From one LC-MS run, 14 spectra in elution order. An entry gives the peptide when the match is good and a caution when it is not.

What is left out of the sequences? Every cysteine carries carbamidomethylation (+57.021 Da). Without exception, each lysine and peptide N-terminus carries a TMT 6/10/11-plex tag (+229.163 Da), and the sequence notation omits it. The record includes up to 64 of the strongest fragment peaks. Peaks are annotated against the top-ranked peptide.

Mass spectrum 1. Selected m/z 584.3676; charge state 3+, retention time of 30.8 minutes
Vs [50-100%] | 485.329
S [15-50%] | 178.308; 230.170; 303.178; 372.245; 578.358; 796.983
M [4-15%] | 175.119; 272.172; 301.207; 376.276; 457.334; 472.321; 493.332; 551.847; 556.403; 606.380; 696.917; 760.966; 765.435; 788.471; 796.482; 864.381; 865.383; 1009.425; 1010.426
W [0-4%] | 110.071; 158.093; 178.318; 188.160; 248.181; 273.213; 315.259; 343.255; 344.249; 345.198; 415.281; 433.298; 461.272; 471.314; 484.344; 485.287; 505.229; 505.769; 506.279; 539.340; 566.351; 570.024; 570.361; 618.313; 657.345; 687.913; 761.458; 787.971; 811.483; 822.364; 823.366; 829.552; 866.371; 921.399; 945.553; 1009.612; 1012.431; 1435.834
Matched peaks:
mz,ion
376.276,y1+
539.340,y2+
765.435,y4+
461.272,y5++
829.552,b3+
415.281,b3++
493.332,b4++
606.380,b6++
687.913,b7++
578.358,parent-NH3+++
230.170,whole tag
Possible sequences:
1) KIERPEYK via the M+1 peak, probability 40%

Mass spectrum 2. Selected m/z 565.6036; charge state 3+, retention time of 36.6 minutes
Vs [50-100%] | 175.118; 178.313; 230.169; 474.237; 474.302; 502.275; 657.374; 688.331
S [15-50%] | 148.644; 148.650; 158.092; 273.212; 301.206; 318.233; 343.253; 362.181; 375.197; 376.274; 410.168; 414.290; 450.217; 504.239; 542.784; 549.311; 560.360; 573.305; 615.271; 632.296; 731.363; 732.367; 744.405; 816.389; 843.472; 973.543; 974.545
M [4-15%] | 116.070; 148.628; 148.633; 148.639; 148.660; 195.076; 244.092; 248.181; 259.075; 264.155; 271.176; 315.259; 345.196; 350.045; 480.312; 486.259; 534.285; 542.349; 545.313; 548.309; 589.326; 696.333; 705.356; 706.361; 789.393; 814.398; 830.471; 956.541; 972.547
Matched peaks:
mz,ion
175.118,y1+
375.197,y3+
504.239,y4+
632.296,y5+
731.363,y6+
345.196,b1+
474.237,b2+
573.305,b3+
688.331,b4+
816.389,b5+
158.092,y1-NH3+
615.271,y5-NH3+
814.398,y7-CH4SO+
545.313,a3+
230.169,whole tag
732.367,y6+ iso1
Possible sequences:
1) DEVDQM[Oxidation]VQEAER via the M+1 peak, probability 99%

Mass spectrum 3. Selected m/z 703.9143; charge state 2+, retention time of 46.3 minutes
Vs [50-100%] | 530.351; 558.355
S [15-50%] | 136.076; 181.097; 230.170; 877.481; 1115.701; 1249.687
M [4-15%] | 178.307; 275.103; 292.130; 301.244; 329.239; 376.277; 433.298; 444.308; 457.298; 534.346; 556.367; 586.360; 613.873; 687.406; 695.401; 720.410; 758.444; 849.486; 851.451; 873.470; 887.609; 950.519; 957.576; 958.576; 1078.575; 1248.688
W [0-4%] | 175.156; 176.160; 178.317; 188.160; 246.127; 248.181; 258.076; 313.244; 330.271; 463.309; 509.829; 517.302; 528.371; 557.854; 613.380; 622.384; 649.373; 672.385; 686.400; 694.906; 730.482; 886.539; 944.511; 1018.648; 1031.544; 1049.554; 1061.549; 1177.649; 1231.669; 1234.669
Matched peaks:
mz,ion
376.277,y1+
463.309,y2+
534.346,y3+
649.373,y4+
720.410,y5+
851.451,y6+
950.519,y7+
1078.575,y8+
329.239,b1+
457.298,b2+
556.367,b3+
687.406,b4+
758.444,b5+
873.470,b6+
944.511,b7+
1031.544,b8+
1061.549,y8-NH3+
301.244,a1+
528.371,a3+
694.906,parent-H2O++
695.401,parent-NH3++
230.170,whole tag
Possible sequences:
1) VQVMADASK, probability 90%

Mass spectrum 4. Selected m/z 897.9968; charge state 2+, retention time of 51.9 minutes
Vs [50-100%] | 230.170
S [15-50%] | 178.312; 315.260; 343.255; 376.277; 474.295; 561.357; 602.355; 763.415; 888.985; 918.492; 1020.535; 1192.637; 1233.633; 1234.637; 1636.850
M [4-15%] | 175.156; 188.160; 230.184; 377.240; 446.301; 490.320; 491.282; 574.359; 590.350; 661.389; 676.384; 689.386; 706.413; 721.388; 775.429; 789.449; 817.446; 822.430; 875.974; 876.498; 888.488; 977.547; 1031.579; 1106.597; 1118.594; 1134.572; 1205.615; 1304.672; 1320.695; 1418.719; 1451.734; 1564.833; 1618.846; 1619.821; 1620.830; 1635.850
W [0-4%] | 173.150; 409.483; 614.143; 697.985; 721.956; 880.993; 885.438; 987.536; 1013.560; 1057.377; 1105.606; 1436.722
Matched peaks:
mz,ion
376.277,y1+
490.320,y2+
561.357,y3+
676.384,y4+
763.415,y5+
876.498,y6+
977.547,y7+
1105.606,y8+
1192.637,y9+
1320.695,y10+
1451.734,y11+
343.255,b1+
474.295,b2+
602.355,b3+
689.386,b4+
817.446,b5+
918.492,b6+
1031.579,b7+
1233.633,b9+
1304.672,b10+
1418.719,b11+
1013.560,b7-H2O+
315.260,a1+
446.301,a2+
574.359,a3+
661.389,a4+
789.449,a5+
888.488,parent-H2O++
888.985,parent-NH3++
230.170,whole tag
1234.637,b9+ iso1
Possible sequences:
1) IMQSQTLSDANK via the M+1 peak, probability 99%

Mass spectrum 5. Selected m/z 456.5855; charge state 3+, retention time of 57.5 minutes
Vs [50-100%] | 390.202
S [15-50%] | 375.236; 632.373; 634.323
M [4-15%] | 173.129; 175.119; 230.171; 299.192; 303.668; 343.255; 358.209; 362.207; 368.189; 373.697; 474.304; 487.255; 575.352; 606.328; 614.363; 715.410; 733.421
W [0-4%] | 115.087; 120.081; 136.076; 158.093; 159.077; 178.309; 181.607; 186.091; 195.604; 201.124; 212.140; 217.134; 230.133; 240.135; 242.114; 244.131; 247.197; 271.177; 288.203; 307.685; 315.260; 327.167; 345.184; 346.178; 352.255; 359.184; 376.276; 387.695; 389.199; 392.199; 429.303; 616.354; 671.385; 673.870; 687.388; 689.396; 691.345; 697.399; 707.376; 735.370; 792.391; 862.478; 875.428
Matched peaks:
mz,ion
175.119,y1+
288.203,y2+
375.236,y3+
474.304,y4+
575.352,y5+
632.373,y6+
733.421,y7+
390.202,b1+
487.255,b2+
634.323,b3+
735.370,b4+
792.391,b5+
158.093,y1-NH3+
271.177,y2-NH3+
358.209,y3-NH3+
614.363,y6-H2O+
307.685,y6-H2O++
715.410,y7-H2O+
862.478,y8-H2O+
875.428,b6-H2O+
362.207,a1+
606.328,a3+
707.376,a4+
159.077,TG internal
173.129,TV-CO internal
201.124,TV internal
346.178,PFT internal
120.081,immonium F
230.171,whole tag
Possible sequences:
1) CPFTGTVSIR via the M+1 peak, probability 99%

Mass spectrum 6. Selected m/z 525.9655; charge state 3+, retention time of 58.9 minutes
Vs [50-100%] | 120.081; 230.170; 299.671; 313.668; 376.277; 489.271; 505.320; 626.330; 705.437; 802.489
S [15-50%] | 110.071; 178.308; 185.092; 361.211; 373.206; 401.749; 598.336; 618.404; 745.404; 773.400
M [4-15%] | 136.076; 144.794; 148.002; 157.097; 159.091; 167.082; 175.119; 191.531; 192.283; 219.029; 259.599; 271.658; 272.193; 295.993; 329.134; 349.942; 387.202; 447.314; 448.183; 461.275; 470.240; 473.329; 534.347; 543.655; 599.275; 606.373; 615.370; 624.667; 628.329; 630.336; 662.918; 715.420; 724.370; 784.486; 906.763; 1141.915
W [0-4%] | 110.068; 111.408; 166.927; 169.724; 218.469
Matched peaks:
mz,ion
376.277,y1+
505.320,y2+
618.404,y3+
705.437,y4+
802.489,y5+
401.749,y5++
361.211,b1+
489.271,b2+
626.330,b3+
313.668,b3++
773.400,b4+
387.202,b4++
784.486,y5-H2O+
470.240,b6-H2O++
461.275,a2+
598.336,a3+
745.404,a4+
157.097,PS-CO internal
167.082,PS-H2O internal
185.092,PS internal
110.071,immonium H
120.081,immonium F
230.170,whole tag
Possible sequences:
1) MQHFPSIEK via the M+1 peak, probability 99%

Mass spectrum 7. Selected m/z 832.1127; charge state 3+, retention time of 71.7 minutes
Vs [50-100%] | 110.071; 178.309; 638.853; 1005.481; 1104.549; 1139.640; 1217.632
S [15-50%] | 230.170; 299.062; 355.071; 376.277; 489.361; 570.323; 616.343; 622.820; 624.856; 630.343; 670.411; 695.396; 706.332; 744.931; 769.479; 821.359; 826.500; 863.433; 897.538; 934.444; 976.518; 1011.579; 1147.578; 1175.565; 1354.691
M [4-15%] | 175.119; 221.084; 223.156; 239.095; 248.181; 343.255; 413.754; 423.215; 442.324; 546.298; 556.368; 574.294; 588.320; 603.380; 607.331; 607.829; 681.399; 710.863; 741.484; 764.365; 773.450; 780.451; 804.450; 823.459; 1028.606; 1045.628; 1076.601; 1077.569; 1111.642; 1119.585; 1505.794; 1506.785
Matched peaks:
mz,ion
175.119,y1+
546.298,y6+
706.332,y7+
821.359,y8+
934.444,y9+
1005.481,y10+
1104.549,y11+
1217.632,y12+
1354.691,y13+
343.255,b1+
442.324,b2+
556.368,b3+
670.411,b4+
769.479,b5+
826.500,b6+
897.538,b7+
1011.579,b8+
1139.640,b9+
638.853,b10++
695.396,b11++
744.931,b12++
780.451,b13++
630.343,b10-NH3++
741.484,a5+
1111.642,a9+
110.071,immonium H
230.170,whole tag
Possible sequences:
1) LVNNVGANQHLVALDCGSGIGR via the M+1 peak, probability 99%

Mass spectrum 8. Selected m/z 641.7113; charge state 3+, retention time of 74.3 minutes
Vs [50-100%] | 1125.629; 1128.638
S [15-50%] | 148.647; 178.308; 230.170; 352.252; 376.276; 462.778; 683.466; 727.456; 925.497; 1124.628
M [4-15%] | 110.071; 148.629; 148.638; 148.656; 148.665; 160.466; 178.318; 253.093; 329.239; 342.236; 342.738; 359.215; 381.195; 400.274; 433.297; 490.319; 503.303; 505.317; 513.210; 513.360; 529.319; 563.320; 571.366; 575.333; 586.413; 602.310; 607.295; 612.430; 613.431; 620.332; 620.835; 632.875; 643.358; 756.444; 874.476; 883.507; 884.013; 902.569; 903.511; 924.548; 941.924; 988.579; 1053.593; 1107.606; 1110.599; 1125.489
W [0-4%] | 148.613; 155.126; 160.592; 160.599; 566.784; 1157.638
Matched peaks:
mz,ion
376.276,y1+
586.413,y3+
683.466,y4+
342.236,y4++
329.239,b1+
400.274,b2+
513.360,b3+
612.430,b4+
727.456,b5+
1124.628,b8+
620.332,b9++
513.210,DPYH internal
110.071,immonium H
230.170,whole tag
342.738,y4++ iso1
613.431,b4+ iso1
620.835,b9++ iso1
1125.629,b8+ iso1
Possible sequences:
1) VALVDPYHDPPLK via the M+1 peak, probability 99%

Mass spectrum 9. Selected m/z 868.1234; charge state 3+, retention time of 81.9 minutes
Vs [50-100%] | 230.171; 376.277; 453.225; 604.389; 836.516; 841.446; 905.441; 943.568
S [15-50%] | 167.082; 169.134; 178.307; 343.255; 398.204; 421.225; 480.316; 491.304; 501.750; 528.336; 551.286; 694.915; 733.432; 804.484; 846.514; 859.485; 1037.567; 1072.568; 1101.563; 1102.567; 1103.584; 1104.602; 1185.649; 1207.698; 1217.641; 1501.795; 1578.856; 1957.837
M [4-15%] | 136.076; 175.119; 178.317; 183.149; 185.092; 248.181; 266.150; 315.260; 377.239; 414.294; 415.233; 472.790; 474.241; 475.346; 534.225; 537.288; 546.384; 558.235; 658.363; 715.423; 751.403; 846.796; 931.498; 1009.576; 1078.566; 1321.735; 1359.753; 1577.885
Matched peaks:
mz,ion
376.277,y1+
491.304,y2+
604.389,y3+
733.432,y4+
846.514,y5+
943.568,y6+
1217.641,y8+
343.255,b1+
480.316,b2+
905.441,b5+
453.225,b5++
501.750,b6++
1101.563,b7+
551.286,b7++
715.423,y4-H2O+
841.446,b5-CH4SO+
1037.567,b7-CH4SO+
315.260,a1+
167.082,PS-H2O internal
185.092,PS internal
398.204,PSVN internal
558.235,PSVNC internal
136.076,immonium Y
230.171,whole tag
1102.567,b7+ iso1
Possible sequences:
1) LHM[Oxidation]YDPVPSVNCPLELDK via the M+1 peak, probability 98%

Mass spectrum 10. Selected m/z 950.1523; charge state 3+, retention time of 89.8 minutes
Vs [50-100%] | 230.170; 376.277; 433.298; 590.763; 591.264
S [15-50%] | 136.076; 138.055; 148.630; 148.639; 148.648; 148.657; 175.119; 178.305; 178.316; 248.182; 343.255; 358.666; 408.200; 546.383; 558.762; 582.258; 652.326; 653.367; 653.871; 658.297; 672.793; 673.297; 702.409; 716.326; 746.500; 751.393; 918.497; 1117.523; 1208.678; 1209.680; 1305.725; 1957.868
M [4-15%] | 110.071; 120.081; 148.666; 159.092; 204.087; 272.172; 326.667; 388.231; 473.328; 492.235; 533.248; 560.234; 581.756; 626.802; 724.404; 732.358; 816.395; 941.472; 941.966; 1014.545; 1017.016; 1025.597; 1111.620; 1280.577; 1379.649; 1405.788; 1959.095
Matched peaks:
mz,ion
376.277,y1+
433.298,y2+
546.383,y3+
746.500,y5+
1111.620,y8+
1208.678,y9+
1305.725,y10+
653.367,y10++
492.235,b2+
716.326,b4+
358.666,b4++
408.200,b5++
533.248,b7++
590.763,b8++
652.326,b4-CH4SO+
751.393,b5-CH4SO+
581.756,b8-H2O++
560.234,PPSYD internal
110.071,immonium H
136.076,immonium Y
230.170,whole tag
582.258,b8-H2O++ iso1
591.264,b8++ iso1
653.871,y10++ iso1
1209.680,y9+ iso1
Possible sequences:
1) M[Oxidation]DSHVYSDYVVPPSYDSLLGK via the M+2 peak, probability 99%

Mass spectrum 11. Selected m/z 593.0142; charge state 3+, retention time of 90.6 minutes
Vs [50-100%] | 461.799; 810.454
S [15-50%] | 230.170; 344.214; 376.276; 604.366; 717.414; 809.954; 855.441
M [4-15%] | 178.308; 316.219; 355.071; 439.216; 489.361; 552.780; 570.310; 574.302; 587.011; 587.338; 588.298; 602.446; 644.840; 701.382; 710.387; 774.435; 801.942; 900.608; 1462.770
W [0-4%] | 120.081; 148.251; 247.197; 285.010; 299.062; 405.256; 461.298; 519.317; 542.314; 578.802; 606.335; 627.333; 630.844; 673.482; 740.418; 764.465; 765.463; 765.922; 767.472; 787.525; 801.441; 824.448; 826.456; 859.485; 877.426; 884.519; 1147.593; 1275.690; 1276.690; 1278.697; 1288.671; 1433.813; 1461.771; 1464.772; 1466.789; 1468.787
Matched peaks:
mz,ion
376.276,y1+
489.361,y2+
602.446,y3+
673.482,y4+
787.525,y5+
900.608,y6+
519.317,y7++
604.366,y9++
1433.813,y11+
717.414,y11++
344.214,b1+
570.310,b3+
627.333,b4+
740.418,b5+
877.426,b6+
1288.671,b10+
316.219,a1+
542.314,a3+
587.011,parent-H2O+++
587.338,parent-NH3+++
230.170,whole tag
Possible sequences:
1) NPEGIDINALIK plus a sodium ion in place of a proton (+21.982 Da), site not determined, probability 90%

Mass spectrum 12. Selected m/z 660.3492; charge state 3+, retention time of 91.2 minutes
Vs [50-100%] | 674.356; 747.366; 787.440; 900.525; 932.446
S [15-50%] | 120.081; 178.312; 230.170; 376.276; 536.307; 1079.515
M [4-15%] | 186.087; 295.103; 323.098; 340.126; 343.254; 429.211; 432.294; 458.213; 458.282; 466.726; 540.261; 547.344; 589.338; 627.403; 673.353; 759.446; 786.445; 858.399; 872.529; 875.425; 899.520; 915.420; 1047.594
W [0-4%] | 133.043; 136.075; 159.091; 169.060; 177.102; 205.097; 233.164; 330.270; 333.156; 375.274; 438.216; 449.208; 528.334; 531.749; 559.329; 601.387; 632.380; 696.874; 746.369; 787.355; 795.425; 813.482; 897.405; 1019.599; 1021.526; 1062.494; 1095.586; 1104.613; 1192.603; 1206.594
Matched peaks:
mz,ion
376.276,y1+
536.307,y2+
747.366,y5+
875.425,y6+
438.216,y6++
932.446,y7+
466.726,y7++
1079.515,y8+
540.261,y8++
1192.603,y9+
343.254,b1+
458.282,b2+
559.329,b3+
674.356,b4+
787.440,b5+
900.525,b6+
1047.594,b7+
1104.613,b8+
858.399,y6-NH3+
915.420,y7-NH3+
458.213,y7-NH3++
1062.494,y8-NH3+
531.749,y8-NH3++
759.446,a5+
872.529,a6+
1019.599,a7+
177.102,FG-CO internal
186.087,GQ internal
205.097,FG internal
333.156,FGQ internal
340.126,GQN[Ammonia-loss]G internal
120.081,immonium F
133.043,immonium C(cam)
230.170,whole tag
Possible sequences:
1) LDTDILFGQN[Ammonia-loss]GGCK, probability 70%

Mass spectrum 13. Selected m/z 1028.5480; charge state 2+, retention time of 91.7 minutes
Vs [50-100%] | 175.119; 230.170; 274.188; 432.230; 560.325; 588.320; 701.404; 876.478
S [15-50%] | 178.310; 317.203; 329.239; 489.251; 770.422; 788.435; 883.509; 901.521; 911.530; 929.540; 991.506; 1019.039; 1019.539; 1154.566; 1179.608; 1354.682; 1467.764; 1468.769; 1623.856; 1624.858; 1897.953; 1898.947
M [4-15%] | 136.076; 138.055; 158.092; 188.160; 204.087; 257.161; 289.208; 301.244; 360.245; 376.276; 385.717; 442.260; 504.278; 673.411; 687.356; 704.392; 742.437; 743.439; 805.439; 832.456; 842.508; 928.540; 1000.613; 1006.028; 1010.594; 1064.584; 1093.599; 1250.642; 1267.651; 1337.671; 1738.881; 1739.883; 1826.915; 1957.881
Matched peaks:
mz,ion
175.119,y1+
274.188,y2+
504.278,y4+
704.392,y6+
805.439,y7+
876.478,y8+
991.506,y9+
1154.566,y10+
1267.651,y11+
1354.682,y12+
1467.764,y13+
1623.856,y15+
1738.881,y16+
317.203,b1+
432.230,b2+
489.251,b3+
588.320,b4+
701.404,b5+
788.435,b6+
901.521,b7+
1064.584,b8+
1179.608,b9+
1250.642,b10+
158.092,y1-NH3+
257.161,y2-NH3+
1337.671,y12-NH3+
770.422,b6-H2O+
883.509,b7-H2O+
289.208,a1+
560.325,a4+
673.411,a5+
1019.039,parent-H2O++
1019.539,parent-NH3++
136.076,immonium Y
230.170,whole tag
1468.769,y13+ iso1
1624.858,y15+ iso1
1739.883,y16+ iso1
Possible sequences:
1) SDGVISIYDATSLTEVR via the M+1 peak, probability 99%

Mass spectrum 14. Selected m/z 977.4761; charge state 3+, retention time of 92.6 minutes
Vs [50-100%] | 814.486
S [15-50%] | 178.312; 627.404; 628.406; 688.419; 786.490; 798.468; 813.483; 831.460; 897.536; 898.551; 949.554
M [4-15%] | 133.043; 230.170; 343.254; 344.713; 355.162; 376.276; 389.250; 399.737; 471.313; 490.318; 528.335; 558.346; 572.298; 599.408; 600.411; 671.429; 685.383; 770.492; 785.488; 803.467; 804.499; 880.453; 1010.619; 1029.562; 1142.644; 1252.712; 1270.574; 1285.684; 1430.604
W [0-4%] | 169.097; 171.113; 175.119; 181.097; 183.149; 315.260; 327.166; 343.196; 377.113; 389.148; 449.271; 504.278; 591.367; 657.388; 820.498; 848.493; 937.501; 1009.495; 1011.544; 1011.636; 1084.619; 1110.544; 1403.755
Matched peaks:
mz,ion
175.119,y1+
389.250,y3+
504.278,y4+
880.453,y7+
1009.495,y8+
1110.544,y9+
1270.574,y10+
1430.604,y11+
343.254,b1+
471.313,b2+
558.346,b3+
671.429,b4+
831.460,b5+
1029.562,b7+
1142.644,b8+
1011.544,b7-H2O+
315.260,a1+
803.467,a5+
133.043,immonium C(cam)
230.170,whole tag
Possible sequences:
1) IQSLCPTISGNVCCTETQFDTLR via the M+1 peak, probability 98%

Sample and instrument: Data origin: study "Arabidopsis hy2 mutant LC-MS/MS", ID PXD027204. The specimen is from Arabidopsis thaliana. Sample conditions: strain: Col-4; material: seedlings; genotype: wild type; medium: half-strength Murashige and Skoog, 1% sucrose, agar; fraction: 5. Peptides were generated by digestion with trypsin. The measurements used Orbitrap Fusion Lumos as the mass spectrometer and HCD for fragmentation.